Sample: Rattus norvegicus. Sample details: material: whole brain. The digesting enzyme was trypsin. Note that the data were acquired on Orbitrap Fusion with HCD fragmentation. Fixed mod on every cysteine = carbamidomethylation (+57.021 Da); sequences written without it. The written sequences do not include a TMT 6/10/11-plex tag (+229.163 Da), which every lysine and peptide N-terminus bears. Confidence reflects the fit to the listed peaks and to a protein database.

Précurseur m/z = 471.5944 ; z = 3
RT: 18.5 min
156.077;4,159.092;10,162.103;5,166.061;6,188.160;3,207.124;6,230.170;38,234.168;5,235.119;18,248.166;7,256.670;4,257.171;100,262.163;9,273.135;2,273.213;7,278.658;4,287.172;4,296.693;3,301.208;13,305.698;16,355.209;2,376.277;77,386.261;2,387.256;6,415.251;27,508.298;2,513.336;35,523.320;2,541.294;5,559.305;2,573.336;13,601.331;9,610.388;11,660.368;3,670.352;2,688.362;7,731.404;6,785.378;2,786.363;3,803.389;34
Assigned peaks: 159.092 [immonium W] | 207.124 [int PH-CO] | 230.170 [cleaved tag] | 235.119 [int PH] | 257.171 [y2++] | 273.213 [a1] | 301.208 [b1] | 305.698 [y3++] | 376.277 [y1] | 387.256 [a2] | 415.251 [b2] | 513.336 [y2] | 573.336 [a3] | 601.331 [b3] | 610.388 [y3] | 660.368 [a4] | 670.352 [b4-H2O] | 688.362 [b4] | 785.378 [b5-H2O] | 786.363 [b5-NH3] | 803.389 [b5]
Best candidate: ANWSDPHK, 99%
Mods: only the fixed ones
Formula: C58[13C]8H99N15[15N]2O17
Intensity explained: 85%
Cleavages seen: 7 of 7
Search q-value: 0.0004
Protein: L-xylulose reductase (Dcxr, Q920P0)
Residues: 189-196
Taxon: Rattus norvegicus
Stretches of unproven order: none